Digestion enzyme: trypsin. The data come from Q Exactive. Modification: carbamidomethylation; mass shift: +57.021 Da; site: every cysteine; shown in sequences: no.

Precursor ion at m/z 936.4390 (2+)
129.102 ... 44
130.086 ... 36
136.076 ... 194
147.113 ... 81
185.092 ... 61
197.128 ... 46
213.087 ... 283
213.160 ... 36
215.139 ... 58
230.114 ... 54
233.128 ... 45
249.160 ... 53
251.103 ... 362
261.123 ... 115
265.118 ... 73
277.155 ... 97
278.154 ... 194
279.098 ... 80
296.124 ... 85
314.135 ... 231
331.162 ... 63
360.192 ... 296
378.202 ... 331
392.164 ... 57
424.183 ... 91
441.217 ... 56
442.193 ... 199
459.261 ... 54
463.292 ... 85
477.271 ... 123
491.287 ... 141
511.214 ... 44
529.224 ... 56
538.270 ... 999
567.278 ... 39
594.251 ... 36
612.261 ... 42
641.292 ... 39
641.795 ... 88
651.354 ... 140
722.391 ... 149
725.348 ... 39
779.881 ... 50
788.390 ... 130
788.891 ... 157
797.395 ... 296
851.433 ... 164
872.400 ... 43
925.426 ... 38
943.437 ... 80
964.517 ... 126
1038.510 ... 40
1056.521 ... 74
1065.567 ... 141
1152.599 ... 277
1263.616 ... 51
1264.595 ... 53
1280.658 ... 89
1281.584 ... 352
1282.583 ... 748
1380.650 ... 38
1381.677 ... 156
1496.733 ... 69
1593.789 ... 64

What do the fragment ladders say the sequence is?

A neutral mass of 1870.863 Da follows from the precursor at m/z 936.4390 with charge 2+.

For the y series, read from the C-terminus and start from water plus a proton (19.018):
y1 147.113: +128.095 = K
y2 278.154: +131.041 = M
y3 441.217: +163.063 = Y
y4 538.270: +97.053 = P
y5 651.354: +113.084 = L/I
y6 722.391: +71.037 = A
y7 851.433: +129.042 = E
y8 964.517: +113.084 = L/I
y9 1065.567: +101.050 = T
y10 1152.599: +87.032 = S
y11 1280.658: +128.059 = Q
y13 1496.733: +216.075 = a gap consistent with D + T, or E + S
y14 1593.789: +97.056 = P
Last y -> MH+ (whole peptide): 278.08 = a gap consistent with D + Y, or M + M(+15.99)

Putting the steps together: [gap 278.08]P[gap 216.075]QSTLEALPYMK. This is not a full sequence. Each L may be isoleucine.

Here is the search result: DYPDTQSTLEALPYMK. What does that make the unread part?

278.08 Da is DY, whose residues add up to 278.090.
216.075 Da is DT, whose residues add up to 216.075.
Its calculated mass is 1870.866 Da, and the precursor gives 1870.863.

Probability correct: 0.99
Peaks accounted for:
mz,ion
147.113,y1
278.154,y2
441.217,y3
538.270,y4
651.354,y5
722.391,y6
851.433,y7
964.517,y8
1065.567,y9
1152.599,y10
1280.658,y11
1496.733,y13
1593.789,y14
797.395,y14^2+
279.098,b2
129.102,y1-H2O
130.086,y1-NH3
261.123,y2-NH3
788.390,y14-H2O^2+
251.103,a2
185.092,int(PD-CO)
213.087,int(PD)
230.114,int(TQ)
296.124,int(PDT-H2O)
314.135,int(PDT)
392.164,int(PYM)
442.193,int(PDTQ)
529.224,int(PDTQS)
136.076,imm Y
788.891,y14-H2O^2+ M+1
Probably mixed in: ITYLVPTQQMEAFSDK (2+, m/z 935.97): b2 215.139, b3 378.202, b4 491.287, y5 567.278, y11 1281.584, y12 1380.650